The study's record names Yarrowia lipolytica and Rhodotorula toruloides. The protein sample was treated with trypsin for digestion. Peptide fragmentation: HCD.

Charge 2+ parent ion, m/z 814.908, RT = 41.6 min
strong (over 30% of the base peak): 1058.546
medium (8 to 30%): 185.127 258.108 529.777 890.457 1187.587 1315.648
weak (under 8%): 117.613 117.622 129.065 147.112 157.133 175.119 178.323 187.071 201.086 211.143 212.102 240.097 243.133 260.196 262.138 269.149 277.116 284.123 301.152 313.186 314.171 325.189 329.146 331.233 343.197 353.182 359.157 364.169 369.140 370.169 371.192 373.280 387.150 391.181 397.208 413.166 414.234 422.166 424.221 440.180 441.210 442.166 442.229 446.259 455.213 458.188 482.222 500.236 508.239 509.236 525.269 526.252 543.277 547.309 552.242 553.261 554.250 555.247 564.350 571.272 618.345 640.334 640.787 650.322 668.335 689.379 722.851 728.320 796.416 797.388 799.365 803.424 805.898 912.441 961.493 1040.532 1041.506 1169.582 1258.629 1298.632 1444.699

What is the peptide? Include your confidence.
1. LAEGAEPASNAATDALK (prob. 99%)

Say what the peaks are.
147.112 -> y1 +K | 260.196 -> y2 +L | 331.233 -> y3 +A | 446.259 -> y4 +D | 547.309 -> y5 +T | 618.345 -> y6 +A | 689.379 -> y7 +A | 803.424 -> y8 +N | 890.457 -> y9 +S | 961.493 -> y10 +A | 1058.546 -> y11 +P | 529.777 -> y11^2 | 1187.587 -> y12 +E | 1258.629 -> y13 +A | 1315.648 -> y14 +G | 1444.699 -> y15 +E | 722.851 -> y15^2 | 185.127 -> b2 +LA | 314.171 -> b3 +E | 371.192 -> b4 +G | 442.229 -> b5 +A | 571.272 -> b6 +E | 1040.532 -> y11-H2O | 1169.582 -> y12-H2O | 353.182 -> b4-H2O | 424.221 -> b5-H2O | 553.261 -> b6-H2O | 157.133 -> a2 | 343.197 -> a4 | 414.234 -> a5 | 543.277 -> a6 | 805.898 -> precursor-H2O^2 | 129.065 -> internal GA | 187.071 -> internal EG | 201.086 -> internal AE | 240.097 -> internal AEG-H2O | 258.108 -> internal AEG | 329.146 -> internal AEGA | 359.157 -> internal AATD | 370.169 -> internal PASN | 387.150 -> internal EGAE | 441.210 -> internal PASNA

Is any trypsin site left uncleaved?
There are none.

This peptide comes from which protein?
HECT-type E3 ubiquitin transferase (FGENESH: predicted gene_6.181, A0A0K3CEP6, Rhodotorula toruloides), residues 1879 to 1895.

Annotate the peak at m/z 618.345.
The identity of the m/z 618.345 peak is y6: the last 6 residues (ATDALK), charge 1+.